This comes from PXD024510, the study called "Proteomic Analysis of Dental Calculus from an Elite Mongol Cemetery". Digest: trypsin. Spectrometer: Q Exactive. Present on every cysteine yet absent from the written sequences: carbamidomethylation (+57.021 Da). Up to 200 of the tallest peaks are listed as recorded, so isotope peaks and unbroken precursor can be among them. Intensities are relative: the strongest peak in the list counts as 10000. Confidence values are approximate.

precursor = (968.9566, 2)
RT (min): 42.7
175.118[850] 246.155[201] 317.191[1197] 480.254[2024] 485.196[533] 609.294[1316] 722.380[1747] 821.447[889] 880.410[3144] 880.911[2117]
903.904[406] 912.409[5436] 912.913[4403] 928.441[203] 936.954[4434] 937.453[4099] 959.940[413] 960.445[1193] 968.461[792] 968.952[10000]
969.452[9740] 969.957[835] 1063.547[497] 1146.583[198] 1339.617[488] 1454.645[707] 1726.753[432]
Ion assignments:
175.118  y_1 +R
246.155  y_2 +A
317.191  y_3 +A
480.254  y_4 +Y
609.294  y_5 +E
722.380  y_6 +L
821.447  y_7 +V
1063.547  y_9 +NQ
1339.617  y_11 +EM[Oxidation]
1454.645  y_12 +D
1726.753  y_15 +GSQ
912.409  y_16++ +P
1146.583  y_10-CH4SO
880.410  y_16-CH4SO++
903.904  y_16-NH3++
936.954  prec-CH4SO++
959.940  prec-H2O++
960.445  prec-NH3++
968.952  prec++
485.196  internal PGSQD
880.911  y_16-CH4SO++ isotope
912.913  y_16++ isotope
937.453  prec-CH4SO++ isotope
969.452  prec++ isotope
969.957  prec++ 2nd isotope
Rank 1: IPGSQDEM[Oxidation]NQVLEYAAR
Match confidence: 99%
Calculated monoisotopic mass: 1935.8996 Da | Error: -0.5 ppm | Matched intensity: 98% | Backbone bonds with an ion: 12 of 16 | Precursor neutral mass: 1935.899 Da